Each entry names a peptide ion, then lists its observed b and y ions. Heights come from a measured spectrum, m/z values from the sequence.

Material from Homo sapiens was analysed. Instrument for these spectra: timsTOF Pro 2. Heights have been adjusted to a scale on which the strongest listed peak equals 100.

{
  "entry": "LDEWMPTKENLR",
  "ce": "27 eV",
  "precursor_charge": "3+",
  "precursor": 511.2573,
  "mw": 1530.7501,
  "data": [[429.246, 10, "y7++"], [494.766, 21, "y8++"], [501.242, 100, "b8++"], [531.289, 33, "y4+"], [659.383, 46, "y5+"], [709.840, 34, "y11++"], [760.431, 10, "y6+"], [857.484, 35, "y7+"]]
}

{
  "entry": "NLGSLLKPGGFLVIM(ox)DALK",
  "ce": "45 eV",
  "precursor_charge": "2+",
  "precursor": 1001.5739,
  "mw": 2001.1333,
  "data": [[331.234, 90, "y3+"], [372.188, 92, "b4+"], [446.261, 100, "y4+"], [485.272, 81, "b5+"], [593.296, 42, "y5+"], [598.356, 48, "b6+"], [823.504, 83, "b8+"], [1084.615, 19, "b11+"], [1179.644, 58, "y11+"], [1197.699, 94, "b12+"], [1276.697, 90, "y12+"], [1404.792, 19, "y13+"], [1409.851, 42, "b14+"], [1517.876, 50, "y14+"]]
}

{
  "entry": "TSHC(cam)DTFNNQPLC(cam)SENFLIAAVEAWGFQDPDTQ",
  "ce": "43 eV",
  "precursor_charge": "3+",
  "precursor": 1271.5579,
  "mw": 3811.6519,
  "data": [[460.204, 100, "y4+"], [575.231, 46, "y5+"], [850.358, 44, "y7+"], [1093.458, 88, "y9+"], [1139.996, 96, "b19++"], [1211.034, 22, "b21++"], [1534.681, 44, "y14+"]]
}